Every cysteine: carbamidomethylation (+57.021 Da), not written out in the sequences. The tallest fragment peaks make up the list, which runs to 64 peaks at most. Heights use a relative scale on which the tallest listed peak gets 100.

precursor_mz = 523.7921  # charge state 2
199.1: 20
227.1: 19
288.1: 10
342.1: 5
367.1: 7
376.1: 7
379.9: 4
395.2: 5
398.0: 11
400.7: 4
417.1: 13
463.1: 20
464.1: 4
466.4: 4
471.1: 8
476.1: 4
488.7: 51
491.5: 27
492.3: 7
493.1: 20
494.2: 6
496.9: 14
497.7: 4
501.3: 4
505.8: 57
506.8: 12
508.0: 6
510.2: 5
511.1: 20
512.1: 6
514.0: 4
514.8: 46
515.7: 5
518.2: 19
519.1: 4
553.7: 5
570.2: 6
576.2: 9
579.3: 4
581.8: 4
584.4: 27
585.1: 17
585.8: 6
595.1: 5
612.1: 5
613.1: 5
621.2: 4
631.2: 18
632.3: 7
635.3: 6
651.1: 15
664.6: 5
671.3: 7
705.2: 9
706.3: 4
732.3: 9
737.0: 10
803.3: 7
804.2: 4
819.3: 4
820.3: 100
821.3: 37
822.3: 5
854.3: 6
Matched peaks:
ion	m/z
y3 +TQK	376.1
y4 +S	463.1
y5 +L	576.2
y6 +E	705.2
y7 +N[Deamidated]	820.3
b2 +LI	227.1
b3 +N[Deamidated]	342.1
b4 +E	471.1
b6 +LS	671.3
y7-NH3	803.3
a2	199.1
prec-H2O^2	514.8
y4+i	464.1
y6+i	706.3
y7-NH3+i	804.2
y7+i	821.3
Possible peptides:
1) LIN[Deamidated]ELSTQK [strong]
Formula: C45H79N11O17 | Matched intensity: 38% | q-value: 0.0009 | Observed mass: 1045.570 Da | Residues the ladder does not order: T7-K9

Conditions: Cleaved with trypsin. Fragmentation by CID. The fragment scans are low resolution (about ±0.5 m/z).